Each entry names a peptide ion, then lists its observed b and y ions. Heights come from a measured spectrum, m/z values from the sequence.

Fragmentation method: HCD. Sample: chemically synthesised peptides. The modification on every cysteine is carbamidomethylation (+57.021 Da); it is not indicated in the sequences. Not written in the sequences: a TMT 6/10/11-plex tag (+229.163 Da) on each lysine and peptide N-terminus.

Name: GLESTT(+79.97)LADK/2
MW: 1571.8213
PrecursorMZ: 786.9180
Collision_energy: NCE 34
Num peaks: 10
287.192 17 b1+
376.276 100 y1+
400.276 20 b2+
491.303 18 y2+
529.318 38 b3+
562.340 25 y3+
616.350 18 b4+
675.424 31 y4+
717.398 12 b5+
1197.560 4 b9+

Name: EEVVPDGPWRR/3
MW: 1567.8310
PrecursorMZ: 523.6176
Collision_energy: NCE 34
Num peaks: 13
175.119 4 y1+
307.680 1 y4++
336.190 100 y5++
359.213 1 b1+
442.230 3 y7++
488.255 7 b2+
541.299 1 y9++
587.324 14 b3+
671.374 3 y5+
686.392 10 b4+
697.867 2 b10++
883.453 1 y7+
898.472 15 b6+

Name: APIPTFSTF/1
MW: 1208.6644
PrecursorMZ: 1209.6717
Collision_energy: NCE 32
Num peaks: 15
267.134 3 y2+
301.207 45 b1+
354.166 1 y3+
398.260 28 b2+
501.234 2 y4+
511.344 100 b3+
602.282 1 y5+
608.397 1 b4+
699.335 46 y6+
709.445 15 b5+
812.419 2 y7+
856.513 14 b6+
909.472 13 y8+
943.545 11 b7+
1044.593 6 b8+

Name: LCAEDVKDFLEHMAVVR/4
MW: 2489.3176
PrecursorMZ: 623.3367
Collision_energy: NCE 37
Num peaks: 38
175.119 23 y1+
274.187 5 y2+
343.254 11 b1+
356.700 39 y6++
373.256 11 y3+
421.221 3 y7++
444.293 65 y4+
477.763 3 y8++
503.285 14 b2+
551.297 6 y9++
558.318 5 y12+++
574.322 16 b3+
575.333 87 y5+
637.863 15 b7++
639.338 12 b12+++
639.675 22 y14+++
683.018 2 b13+++
695.376 100 b8++
703.365 10 b4+
706.697 3 b14+++
712.392 39 y6+
716.698 1 y16+++
768.910 43 b9++
787.440 3 y11++
818.392 32 b5+
825.452 27 b10++
836.974 2 y12++
841.435 25 y7+
889.974 57 b11++
894.487 2 y13++
917.460 4 b6+
954.519 7 y8+
958.503 2 b12++
959.009 4 y14++
994.527 1 y15++
1074.543 1 y16++
1101.587 2 y9+
1216.614 3 y10+

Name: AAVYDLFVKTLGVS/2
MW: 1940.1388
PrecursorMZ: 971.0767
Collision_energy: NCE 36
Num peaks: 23
262.140 1 y3+
301.207 56 b1+
372.244 92 b2+
471.313 78 b3+
634.376 26 b4+
733.445 67 b9++
749.403 100 b5+
783.968 63 b10++
833.529 34 y6+
840.510 47 b11++
862.487 36 b6+
869.021 86 b12++
918.555 38 b13++
932.598 16 y7+
1009.556 36 b7+
1079.666 12 y8+
1108.624 23 b8+
1192.750 18 y9+
1307.777 10 y10+
1465.882 2 b9+
1470.841 8 y11+
1569.909 3 y12+
1640.946 3 y13+

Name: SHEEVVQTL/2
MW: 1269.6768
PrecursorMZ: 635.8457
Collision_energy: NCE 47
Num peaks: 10
132.102 13 y1+
233.150 9 y2+
317.202 21 b1+
356.677 100 b4++
406.211 9 b5++
454.261 65 b2+
583.304 41 b3+
712.346 64 b4+
811.415 12 b5+
910.483 1 b6+

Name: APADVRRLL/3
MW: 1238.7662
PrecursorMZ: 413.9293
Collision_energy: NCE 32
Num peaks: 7
132.102 1 y1+
301.207 17 b1+
328.732 100 y5++
401.287 1 y3+
469.297 3 b3+
470.290 3 y8++
584.324 35 b4+

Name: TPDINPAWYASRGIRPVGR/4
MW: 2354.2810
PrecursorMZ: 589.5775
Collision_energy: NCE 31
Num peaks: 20
175.119 11 y1+
331.218 26 b1+
428.262 16 y4+
473.265 11 y12+++
529.295 63 y14+++
534.823 11 y10++
543.298 100 b3+
567.310 16 y15+++
605.004 74 y16+++
616.355 32 y11++
643.346 21 y17+++
656.382 47 b4+
675.700 68 b16+++
709.394 63 y12++
727.730 11 b18+++
744.913 16 y13++
770.425 84 b5+
793.439 53 y14++
850.461 11 y15++
938.514 16 b7+

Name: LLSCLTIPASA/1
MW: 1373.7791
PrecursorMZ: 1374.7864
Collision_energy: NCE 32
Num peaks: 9
343.254 15 b1+
345.177 6 y4+
456.338 16 b2+
543.370 12 b3+
703.401 22 b4+
816.485 36 b5+
917.533 100 b6+
1030.617 41 b7+
1198.707 3 b9+